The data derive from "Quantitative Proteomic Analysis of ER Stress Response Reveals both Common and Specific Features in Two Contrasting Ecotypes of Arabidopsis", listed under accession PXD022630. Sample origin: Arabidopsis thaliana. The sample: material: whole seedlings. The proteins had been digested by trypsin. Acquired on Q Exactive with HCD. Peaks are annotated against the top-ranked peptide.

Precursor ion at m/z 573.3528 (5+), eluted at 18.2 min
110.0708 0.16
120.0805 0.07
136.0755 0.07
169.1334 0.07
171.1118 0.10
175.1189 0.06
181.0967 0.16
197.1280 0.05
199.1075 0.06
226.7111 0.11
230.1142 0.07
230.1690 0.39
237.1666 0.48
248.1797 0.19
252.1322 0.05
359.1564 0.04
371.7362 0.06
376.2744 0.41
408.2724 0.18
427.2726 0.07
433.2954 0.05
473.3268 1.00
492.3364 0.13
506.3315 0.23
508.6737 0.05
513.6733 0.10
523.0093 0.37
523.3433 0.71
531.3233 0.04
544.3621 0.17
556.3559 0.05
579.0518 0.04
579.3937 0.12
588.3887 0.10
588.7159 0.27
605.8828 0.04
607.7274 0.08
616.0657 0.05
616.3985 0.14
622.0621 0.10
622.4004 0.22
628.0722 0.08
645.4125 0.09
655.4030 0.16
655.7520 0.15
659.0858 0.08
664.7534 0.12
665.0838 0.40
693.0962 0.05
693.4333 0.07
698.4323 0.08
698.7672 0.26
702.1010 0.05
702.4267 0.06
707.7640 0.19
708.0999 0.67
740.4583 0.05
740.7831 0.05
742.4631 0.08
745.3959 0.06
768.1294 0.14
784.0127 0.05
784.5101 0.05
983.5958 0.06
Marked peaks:
473.3268,y(2)
237.1666,y(2)++
376.2744,y(1)
230.1690,whole tag
523.0093,b(8)+++
506.3315,b(5)++
622.4004,b(11)+++ M+1
707.7640,b(13)+++
408.2724,b(3)++
544.3621,y(3)
664.7534,b(12)+++
622.0621,b(11)+++
588.3887,b(10)+++
645.4125,y(4)
742.4631,y(5)
371.7362,y(5)++
556.3559,PTK(+229.16) internal
784.5101,b(8)++ M+1
784.0127,b(8)++
359.1564,TQE internal
Candidate peptides: {"(+229.16)-EVK(+229.16)PVPTK(+229.16)PVTQEPTAPK(+229.16)": 0.99}
Formula: C120[13C]16H228N26[15N]4O35 | Theoretical neutral mass: 2861.7402 Da | Error: -4.4 ppm | Intensity explained: 44% | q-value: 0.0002 | Measured neutral mass: 2861.728 Da